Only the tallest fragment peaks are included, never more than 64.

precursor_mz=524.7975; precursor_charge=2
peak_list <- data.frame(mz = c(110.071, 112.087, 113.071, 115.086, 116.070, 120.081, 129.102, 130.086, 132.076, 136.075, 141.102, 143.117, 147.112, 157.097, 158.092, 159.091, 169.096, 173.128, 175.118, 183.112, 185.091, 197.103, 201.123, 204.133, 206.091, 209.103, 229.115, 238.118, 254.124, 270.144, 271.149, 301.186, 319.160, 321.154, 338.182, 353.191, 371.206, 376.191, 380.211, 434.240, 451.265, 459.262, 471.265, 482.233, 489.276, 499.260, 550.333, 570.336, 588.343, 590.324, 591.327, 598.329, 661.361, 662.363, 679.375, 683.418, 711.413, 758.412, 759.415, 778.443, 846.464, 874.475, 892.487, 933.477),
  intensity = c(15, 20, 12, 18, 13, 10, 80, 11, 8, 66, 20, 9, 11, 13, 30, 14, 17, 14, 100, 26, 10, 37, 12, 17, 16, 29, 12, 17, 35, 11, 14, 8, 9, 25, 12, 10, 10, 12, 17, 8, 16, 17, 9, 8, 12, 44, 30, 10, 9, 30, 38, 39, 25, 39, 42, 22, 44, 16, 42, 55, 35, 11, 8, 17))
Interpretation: (cam)-GRVEVLYR
Estimated probability: 75%
Runners-up: something unlisted (25%)
Peak annotations: immonium R-NH3 at 112.087 | immonium Y at 136.075 | y1-NH3 at 158.092 | y1 at 175.118 | int. VE-CO at 201.123 | int. VE at 229.115 | b2-NH3 at 254.124 | b2 at 271.149 | y2-NH3 at 321.154 | y2 at 338.182 | b3-NH3 at 353.191 | y3-NH3 at 434.240 | y3 at 451.265 | y7-NH3++ at 459.262 | a4 at 471.265 | b4-NH3 at 482.233 | b4 at 499.260 | y4 at 550.333 | a5 at 570.336 | b5 at 598.329 | y5-H2O at 661.361 | y5 at 679.375 | a6 at 683.418 | b6 at 711.413 | y6 at 778.443 | b7 at 874.475

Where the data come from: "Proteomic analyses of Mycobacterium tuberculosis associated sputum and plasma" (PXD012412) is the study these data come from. The study's record names Mycobacterium tuberculosis and Homo sapiens. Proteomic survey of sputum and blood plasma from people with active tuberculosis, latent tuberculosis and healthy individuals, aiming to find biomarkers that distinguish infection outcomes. Peptides were generated by digestion with trypsin. The measurements used Q Exactive as the mass spectrometer and HCD for fragmentation.